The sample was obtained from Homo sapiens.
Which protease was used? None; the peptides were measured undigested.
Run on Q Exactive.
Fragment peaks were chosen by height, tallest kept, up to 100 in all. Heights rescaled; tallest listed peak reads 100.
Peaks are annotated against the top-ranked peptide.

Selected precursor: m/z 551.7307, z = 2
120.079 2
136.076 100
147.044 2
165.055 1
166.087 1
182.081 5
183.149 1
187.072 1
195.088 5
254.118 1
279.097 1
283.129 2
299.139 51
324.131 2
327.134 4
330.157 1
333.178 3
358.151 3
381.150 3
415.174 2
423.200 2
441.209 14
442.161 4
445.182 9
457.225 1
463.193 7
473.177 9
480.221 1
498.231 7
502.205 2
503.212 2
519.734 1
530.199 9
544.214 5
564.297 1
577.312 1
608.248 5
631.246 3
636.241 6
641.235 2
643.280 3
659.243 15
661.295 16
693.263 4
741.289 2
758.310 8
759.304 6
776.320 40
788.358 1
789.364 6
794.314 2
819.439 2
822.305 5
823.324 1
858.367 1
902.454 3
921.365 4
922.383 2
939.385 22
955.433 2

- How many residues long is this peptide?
  It contains 9 residues.

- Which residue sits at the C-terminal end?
  V = valine.

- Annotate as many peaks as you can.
  y4 at 441.209, y5 +G at 498.231, y6 +Y at 661.295, y7 +D at 776.320, y8 +Y at 939.385, b2 +YY at 327.134, b3 +D at 442.161, y4-H2O at 423.200, y5-H2O at 480.221, y6-H2O at 643.280, y7-H2O at 758.310, y8-H2O at 921.365, a2 at 299.139, int(GE) at 187.072, int(GH) at 195.088, int(YD) at 279.097, int(HGE) at 324.131, int(YGH) at 358.151, int(GHGE) at 381.150, int(YGHG) at 415.174, int(DYGH) at 473.177, imm. Y at 136.076

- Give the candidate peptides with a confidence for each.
  YYDYGHGEV [99%]

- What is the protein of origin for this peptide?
  KH domain-containing, RNA-binding, signal transduction-associated protein 1 (KHDRBS1, Q07666), residues 396 to 404.

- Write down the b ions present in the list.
  b2 and b3.

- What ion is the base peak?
  That's imm. Y at m/z 136.076, in other words the immonium ion of tyrosine.

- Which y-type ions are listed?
  y4, y5, y6, y7 and y8.